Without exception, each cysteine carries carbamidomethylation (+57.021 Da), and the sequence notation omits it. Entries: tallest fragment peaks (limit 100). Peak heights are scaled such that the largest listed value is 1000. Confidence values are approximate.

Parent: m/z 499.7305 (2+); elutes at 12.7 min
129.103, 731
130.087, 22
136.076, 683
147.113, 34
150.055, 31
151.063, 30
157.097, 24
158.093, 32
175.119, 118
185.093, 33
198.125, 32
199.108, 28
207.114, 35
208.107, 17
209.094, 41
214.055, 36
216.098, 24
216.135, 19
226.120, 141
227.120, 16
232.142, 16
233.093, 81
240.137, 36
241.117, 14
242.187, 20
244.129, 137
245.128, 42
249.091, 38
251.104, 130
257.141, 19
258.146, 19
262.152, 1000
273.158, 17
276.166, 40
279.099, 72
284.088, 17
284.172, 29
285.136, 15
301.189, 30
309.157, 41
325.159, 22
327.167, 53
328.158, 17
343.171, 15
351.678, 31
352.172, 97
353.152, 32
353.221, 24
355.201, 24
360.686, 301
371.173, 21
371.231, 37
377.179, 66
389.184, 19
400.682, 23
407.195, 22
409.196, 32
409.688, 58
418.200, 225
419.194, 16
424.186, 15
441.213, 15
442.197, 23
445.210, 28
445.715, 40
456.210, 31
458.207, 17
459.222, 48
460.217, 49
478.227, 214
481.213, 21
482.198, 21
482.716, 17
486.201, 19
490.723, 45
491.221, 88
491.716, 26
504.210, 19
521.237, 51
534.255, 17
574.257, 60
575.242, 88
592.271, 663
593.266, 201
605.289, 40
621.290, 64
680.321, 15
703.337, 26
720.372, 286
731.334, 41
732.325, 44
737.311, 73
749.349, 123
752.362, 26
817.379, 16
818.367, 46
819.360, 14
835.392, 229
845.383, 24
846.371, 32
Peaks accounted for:
136.076: imm. Y
158.093: y1-NH3
175.119: y1
216.098: internal NT
216.135: internal DK-CO
244.129: internal DK
245.128: y2-NH3
251.104: a2
262.152: y2
279.099: b2
351.678: y6-H2O++
352.172: y6-NH3++
360.686: y6++
377.179: y3
389.184: b3-H2O
407.195: b3
409.196: y7-H2O++
409.688: y7-NH3++
418.200: y7++
459.222: internal DKNT
460.217: y4-H2O
478.227: y4
490.723: prec-H2O++
491.221: prec-NH3++
504.210: b4-NH3
521.237: b4
574.257: y5-H2O
575.242: y5-NH3
592.271: y5
703.337: y6-NH3
720.372: y6
737.311: b6
817.379: y7-H2O
818.367: y7-NH3
835.392: y7
Call: YDKNTDSR (prob. 99%)
Mods: none
Elemental formula: C40H63N13O17
Monoisotopic mass: 997.4465 Da
Mass error: -0.0 ppm
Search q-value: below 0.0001
From protein: Vitellogenin domain-containing protein (apobb.1, A0A8C4GX89)
Residues: 1930-1937
Organism: Dicentrarchus labrax
Measured neutral mass: 997.446 Da

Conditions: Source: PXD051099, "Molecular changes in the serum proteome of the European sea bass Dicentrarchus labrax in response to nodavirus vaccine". The biological source of the sample is Dicentrarchus labrax. The protein sample was treated with trypsin for digestion. Recorded on Orbitrap Exploris 480.